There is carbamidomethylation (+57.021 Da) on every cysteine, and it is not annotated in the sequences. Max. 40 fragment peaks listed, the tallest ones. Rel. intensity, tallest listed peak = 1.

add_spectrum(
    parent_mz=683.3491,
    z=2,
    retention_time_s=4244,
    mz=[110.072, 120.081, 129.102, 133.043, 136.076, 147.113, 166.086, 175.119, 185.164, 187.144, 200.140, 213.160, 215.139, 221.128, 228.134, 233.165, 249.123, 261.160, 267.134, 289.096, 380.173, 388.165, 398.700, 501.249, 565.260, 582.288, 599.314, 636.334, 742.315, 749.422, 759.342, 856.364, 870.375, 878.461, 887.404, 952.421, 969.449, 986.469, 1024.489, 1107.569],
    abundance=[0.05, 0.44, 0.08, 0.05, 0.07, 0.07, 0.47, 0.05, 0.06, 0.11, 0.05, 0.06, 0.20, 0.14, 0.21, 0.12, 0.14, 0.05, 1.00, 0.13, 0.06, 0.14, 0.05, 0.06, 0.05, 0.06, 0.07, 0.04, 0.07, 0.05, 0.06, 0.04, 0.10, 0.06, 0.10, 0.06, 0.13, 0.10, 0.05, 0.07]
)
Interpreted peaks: 267.134 is y2, 166.086 is y1, 120.081 is imm. F, 228.134 is b2, 215.139 is IT internal, 388.165 is CQV internal, 249.123 is y2-H2O, 969.449 is b9-NH3, 289.096 is CQ internal, 187.144 is IT-CO internal, 870.375 is b8-NH3, 887.404 is b8, 986.469 is b9, 599.314 is b6, 742.315 is b7-NH3, 501.249 is LCQV internal, 582.288 is b6-NH3, 185.164 is VI-CO internal, 213.160 is VI internal, 759.342 is b7, 200.140 is a2, 133.043 is imm. C(cam)
Sequences that fit:
1. LNNSGLCQVITF (firm, 99%)
Formula: C59H96N16O19S; Share of listed intensity explained: 77%; Bond coverage: 7 of 11; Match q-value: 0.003; Measured neutral mass: 1364.684 Da

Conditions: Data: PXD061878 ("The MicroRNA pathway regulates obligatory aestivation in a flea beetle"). The sample is from Psylliodes chrysocephalus. The sample: material: whole body, adult females (pool of 4). Peptides were generated by digestion with trypsin. Fragmentation: HCD; instrument: Q Exactive.